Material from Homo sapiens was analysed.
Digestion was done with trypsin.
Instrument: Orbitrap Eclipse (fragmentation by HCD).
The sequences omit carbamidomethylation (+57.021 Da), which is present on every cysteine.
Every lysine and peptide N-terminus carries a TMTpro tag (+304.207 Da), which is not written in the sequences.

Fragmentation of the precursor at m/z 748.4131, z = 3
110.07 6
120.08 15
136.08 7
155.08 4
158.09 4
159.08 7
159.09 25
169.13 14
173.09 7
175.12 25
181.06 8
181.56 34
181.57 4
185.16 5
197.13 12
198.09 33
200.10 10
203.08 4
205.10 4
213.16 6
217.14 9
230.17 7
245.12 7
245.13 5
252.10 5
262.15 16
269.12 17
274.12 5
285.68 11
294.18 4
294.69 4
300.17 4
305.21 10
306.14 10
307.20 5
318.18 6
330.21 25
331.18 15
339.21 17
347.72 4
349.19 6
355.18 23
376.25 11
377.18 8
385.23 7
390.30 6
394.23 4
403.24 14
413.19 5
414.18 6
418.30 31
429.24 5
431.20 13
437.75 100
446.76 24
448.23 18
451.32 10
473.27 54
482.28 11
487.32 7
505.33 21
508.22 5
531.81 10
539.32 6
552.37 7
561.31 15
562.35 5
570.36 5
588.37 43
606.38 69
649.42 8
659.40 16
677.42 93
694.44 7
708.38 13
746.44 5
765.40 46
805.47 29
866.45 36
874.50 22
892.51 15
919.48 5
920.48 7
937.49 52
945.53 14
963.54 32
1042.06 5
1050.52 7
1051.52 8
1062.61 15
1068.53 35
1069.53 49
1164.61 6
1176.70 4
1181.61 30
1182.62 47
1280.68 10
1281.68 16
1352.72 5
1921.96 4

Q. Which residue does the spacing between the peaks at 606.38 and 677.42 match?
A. The match is alanine (A): gap 71.04, residue mass 71.04.

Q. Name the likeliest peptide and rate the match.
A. LSTAQSAVLMATGFIWSR
Probability correct: 99%

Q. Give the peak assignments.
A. 120.08 = imm(F), 155.08 = internal TA-18, 158.09 = y1-17, 159.08 = internal SA, 159.09 = imm(W), 173.09 = internal TA, 175.12 = y1, 185.16 = internal VL-28, 200.10 = internal AQ, 203.08 = internal MA, 205.10 = internal GF, 213.16 = internal VL, 217.14 = internal LM-28, 245.12 = y2-17, 245.13 = internal LM, 262.15 = y2, 274.12 = internal WS, 300.17 = internal IW, 305.21 = intact tag, 306.14 = internal TGF, 318.18 = internal GFI, 377.18 = internal ATGF, 390.30 = a1, 418.30 = b1, 431.20 = y3-17, 448.23 = y3, 487.32 = b2-18, 505.33 = b2, 561.31 = y4, 588.37 = b3-18, 606.38 = b3, 649.42 = a4, 659.40 = b4-18, 677.42 = b4, 708.38 = y5, 765.40 = y6, 805.47 = b5, 866.45 = y7, 874.50 = b6-18, 892.51 = b6, 919.48 = y8-18, 937.49 = y8, 945.53 = b7-18, 963.54 = b7, 1050.52 = y9-18, 1051.52 = y9-18 isotope, 1062.61 = b8, 1068.53 = y9, 1181.61 = y10, 1280.68 = y11

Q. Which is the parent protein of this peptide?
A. Mitochondrial pyruvate carrier 2 (MPC2, O95563), residues 67 to 84.

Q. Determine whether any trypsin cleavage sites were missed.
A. It has none.

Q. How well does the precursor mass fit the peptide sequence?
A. Calculated m/z: 748.4108; error: +3.1 ppm.